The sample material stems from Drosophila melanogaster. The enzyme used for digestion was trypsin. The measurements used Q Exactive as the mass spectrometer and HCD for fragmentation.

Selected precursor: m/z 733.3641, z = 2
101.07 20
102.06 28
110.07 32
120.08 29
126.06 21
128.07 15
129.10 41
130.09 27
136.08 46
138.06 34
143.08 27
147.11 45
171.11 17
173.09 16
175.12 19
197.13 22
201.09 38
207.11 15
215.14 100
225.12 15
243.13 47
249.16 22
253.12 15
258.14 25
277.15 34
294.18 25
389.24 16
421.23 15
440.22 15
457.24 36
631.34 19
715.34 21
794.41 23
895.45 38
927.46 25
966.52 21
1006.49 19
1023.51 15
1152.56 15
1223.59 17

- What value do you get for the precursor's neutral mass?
  It is 1464.714 Da, since (m/z − 1.00728) × 2 gives that value.

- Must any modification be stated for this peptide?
  No, none.

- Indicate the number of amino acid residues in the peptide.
  12 amino acid residues.

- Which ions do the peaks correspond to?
  101.07: immonium Q; 102.06: a1; 129.10: y1-H2O; 130.09: y1-NH3; 136.08: immonium Y; 147.11: y1; 173.09: int AE-CO; 201.09: int AE; 215.14: a2; 225.12: b2-H2O; 243.13: b2; 258.14: y2-H2O; 389.24: y3; 631.34: y5; 794.41: y6; 895.45: y7; 1006.49: y8-NH3; 1023.51: y8; 1152.56: y9; 1223.59: y10

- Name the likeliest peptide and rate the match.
  ELAEQTYNQIEK
How sure: almost certain, 99%

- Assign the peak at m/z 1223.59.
  The ion y10 gives the peak at m/z 1223.59; it corresponds to the last 10 residues (AEQTYNQIEK), charge 1+.

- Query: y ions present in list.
  y1, y3, y5, y6, y7, y8, y9 and y10.

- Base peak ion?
  At m/z 215.14: a2, corresponding to the first 2 residues (EL), charge 1+, minus CO.

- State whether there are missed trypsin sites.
  No, none.